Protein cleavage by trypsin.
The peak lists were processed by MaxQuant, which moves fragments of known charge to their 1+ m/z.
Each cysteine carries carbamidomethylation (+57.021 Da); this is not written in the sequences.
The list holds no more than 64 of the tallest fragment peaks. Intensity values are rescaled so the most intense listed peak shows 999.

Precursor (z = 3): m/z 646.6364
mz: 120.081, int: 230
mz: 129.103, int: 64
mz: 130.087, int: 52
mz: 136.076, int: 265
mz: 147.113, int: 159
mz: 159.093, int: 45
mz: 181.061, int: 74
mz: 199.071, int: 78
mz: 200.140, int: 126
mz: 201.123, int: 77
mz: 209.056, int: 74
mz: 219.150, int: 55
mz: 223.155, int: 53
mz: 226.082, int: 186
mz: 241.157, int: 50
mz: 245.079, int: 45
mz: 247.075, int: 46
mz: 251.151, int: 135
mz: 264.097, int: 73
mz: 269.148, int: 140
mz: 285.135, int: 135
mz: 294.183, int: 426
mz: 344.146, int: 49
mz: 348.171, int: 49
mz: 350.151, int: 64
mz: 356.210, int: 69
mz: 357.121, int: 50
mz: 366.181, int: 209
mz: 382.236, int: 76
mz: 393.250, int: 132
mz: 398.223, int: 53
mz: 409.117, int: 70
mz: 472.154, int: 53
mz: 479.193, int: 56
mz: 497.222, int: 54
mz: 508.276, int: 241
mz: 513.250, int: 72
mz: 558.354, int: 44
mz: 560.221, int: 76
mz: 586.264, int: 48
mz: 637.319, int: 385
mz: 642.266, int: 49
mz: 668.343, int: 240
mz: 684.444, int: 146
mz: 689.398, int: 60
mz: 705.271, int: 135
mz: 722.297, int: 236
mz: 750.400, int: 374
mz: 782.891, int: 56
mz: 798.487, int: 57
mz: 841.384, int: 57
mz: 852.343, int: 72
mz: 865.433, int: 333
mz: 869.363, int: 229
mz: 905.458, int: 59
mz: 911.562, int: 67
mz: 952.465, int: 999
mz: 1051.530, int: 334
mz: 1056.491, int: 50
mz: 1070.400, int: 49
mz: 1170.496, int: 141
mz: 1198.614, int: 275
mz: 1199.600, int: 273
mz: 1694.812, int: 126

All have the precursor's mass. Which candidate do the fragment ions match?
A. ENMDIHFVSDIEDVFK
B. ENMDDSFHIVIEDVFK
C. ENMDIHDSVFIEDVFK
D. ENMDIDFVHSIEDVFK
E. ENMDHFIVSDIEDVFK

Candidate A, ENMDIHFVSDIEDVFK.

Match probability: 0.99
Assignments: 952.465 y8, 294.183 y2, 637.319 y5, 750.400 y6, 1051.530 y9, 865.433 y7, 1198.614 y10, 508.276 y4, 668.343 y11 2+, 722.297 b6-H2O, 120.081 immonium F, 869.363 b7-H2O, 366.181 int DIH, 226.082 b2-H2O, 147.113 y1, 1170.496 b10-H2O, 251.151 int IH, 285.135 int HF, 393.250 y3, 1694.812 y14, 513.250 int DIHF, 129.103 y1-H2O, 497.222 int MDIH, 223.155 int IH-CO, 398.223 int IHF, 472.154 b4-H2O, 130.087 y1-NH3, 357.121 b3-H2O, 344.146 int EDV, 247.075 int MD, 245.079 int ED